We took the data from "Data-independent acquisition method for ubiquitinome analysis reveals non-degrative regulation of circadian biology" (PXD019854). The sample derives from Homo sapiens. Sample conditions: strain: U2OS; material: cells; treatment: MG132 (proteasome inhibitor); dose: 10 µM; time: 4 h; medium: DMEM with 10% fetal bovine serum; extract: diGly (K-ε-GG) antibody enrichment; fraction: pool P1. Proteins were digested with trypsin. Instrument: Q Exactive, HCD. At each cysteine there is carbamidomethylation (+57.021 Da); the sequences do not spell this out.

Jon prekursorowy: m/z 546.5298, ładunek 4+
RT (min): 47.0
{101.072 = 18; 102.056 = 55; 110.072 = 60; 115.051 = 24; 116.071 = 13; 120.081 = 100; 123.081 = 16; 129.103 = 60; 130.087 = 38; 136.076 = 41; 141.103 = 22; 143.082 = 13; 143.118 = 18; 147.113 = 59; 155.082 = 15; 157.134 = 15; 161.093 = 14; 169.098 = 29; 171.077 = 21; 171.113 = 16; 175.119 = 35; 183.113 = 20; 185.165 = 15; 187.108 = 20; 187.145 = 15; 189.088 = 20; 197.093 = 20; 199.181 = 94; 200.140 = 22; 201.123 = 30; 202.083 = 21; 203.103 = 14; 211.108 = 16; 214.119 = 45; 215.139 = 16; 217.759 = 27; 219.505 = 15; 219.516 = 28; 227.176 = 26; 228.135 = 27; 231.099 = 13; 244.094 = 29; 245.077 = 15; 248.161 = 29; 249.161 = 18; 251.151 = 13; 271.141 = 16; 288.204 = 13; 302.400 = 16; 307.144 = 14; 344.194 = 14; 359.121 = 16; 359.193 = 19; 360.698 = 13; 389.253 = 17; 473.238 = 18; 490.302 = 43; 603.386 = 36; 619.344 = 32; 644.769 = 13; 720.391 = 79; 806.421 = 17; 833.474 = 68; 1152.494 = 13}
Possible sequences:
#1 VNLNHEVSNEDVLTK(+114.04)ETK [high, 90%]
Calculated monoisotopic mass: 2182.0866 Da
Intensity explained: 37%
Bond coverage: 7 of 17
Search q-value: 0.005
Protein's organism: Homo sapiens
Matched peaks:
mz,ion
147.113,y1
248.161,y2
619.344,y4
720.391,y5
360.698,y5 2+
833.474,y6
214.119,b2
806.421,b7
129.103,y1-H2O
130.087,y1-NH3
116.071,y2-NH3 2+
359.193,y3-H2O
197.093,b2-NH3
359.121,internal-NED
473.238,internal-TK(+114.04)E
102.056,Imm-E
110.072,Imm-H